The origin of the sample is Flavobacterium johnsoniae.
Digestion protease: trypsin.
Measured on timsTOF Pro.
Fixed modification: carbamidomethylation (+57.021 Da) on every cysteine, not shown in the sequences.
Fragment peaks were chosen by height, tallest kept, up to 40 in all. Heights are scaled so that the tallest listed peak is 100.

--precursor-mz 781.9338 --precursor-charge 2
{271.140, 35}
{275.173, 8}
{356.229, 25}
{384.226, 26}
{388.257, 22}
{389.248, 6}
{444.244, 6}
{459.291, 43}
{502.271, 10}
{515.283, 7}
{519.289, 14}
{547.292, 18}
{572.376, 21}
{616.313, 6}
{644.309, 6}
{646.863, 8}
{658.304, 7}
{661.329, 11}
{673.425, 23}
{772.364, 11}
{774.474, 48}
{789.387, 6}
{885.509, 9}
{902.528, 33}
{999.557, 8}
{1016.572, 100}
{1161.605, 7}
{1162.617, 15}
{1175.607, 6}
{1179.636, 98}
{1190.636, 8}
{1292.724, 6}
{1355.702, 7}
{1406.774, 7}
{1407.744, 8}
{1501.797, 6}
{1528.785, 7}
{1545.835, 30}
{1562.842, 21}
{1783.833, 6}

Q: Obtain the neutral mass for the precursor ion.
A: Computed: 1561.853 Da. Method: (m/z − 1.00728) × 2.

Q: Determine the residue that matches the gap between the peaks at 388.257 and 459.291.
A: Between the peaks lies a gap of 71.034, matching alanine (A), for which the residue mass is 71.037.

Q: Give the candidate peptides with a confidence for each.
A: GVNIYNQTTLALQK (confidence 99%)

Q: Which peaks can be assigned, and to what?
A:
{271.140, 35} [b3]
{275.173, 8} [y2]
{356.229, 25} [a4]
{384.226, 26} [b4]
{388.257, 22} [y3]
{389.248, 6} [unknown]
{444.244, 6} [int QTTL]
{459.291, 43} [y4]
{502.271, 10} [unknown]
{515.283, 7} [unknown]
{519.289, 14} [a5]
{547.292, 18} [b5]
{572.376, 21} [y5]
{616.313, 6} [unknown]
{644.309, 6} [b6-NH3]
{646.863, 8} [y11^2]
{658.304, 7} [unknown]
{661.329, 11} [b6]
{673.425, 23} [y6]
{772.364, 11} [b7-NH3]
{774.474, 48} [y7]
{789.387, 6} [b7]
{885.509, 9} [y8-NH3]
{902.528, 33} [y8]
{999.557, 8} [y9-NH3]
{1016.572, 100} [y9]
{1161.605, 7} [unknown]
{1162.617, 15} [y10-NH3]
{1175.607, 6} [b11]
{1179.636, 98} [y10]
{1190.636, 8} [unknown]
{1292.724, 6} [y11]
{1355.702, 7} [unknown]
{1406.774, 7} [y12]
{1407.744, 8} [unknown]
{1501.797, 6} [unknown]
{1528.785, 7} [unknown]
{1545.835, 30} [unknown]
{1562.842, 21} [unknown]
{1783.833, 6} [unknown]

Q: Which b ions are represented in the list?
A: b3, b4, b5, b6, b7 and b11.

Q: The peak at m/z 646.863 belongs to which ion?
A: That peak, m/z 646.863, is y11^2: the last 11 residues (IYNQTTLALQK), charge 2+.

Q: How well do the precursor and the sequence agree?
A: The theoretical m/z is 781.9305, which gives an error of +4.2 ppm.

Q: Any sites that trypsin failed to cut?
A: Missed sites: 0.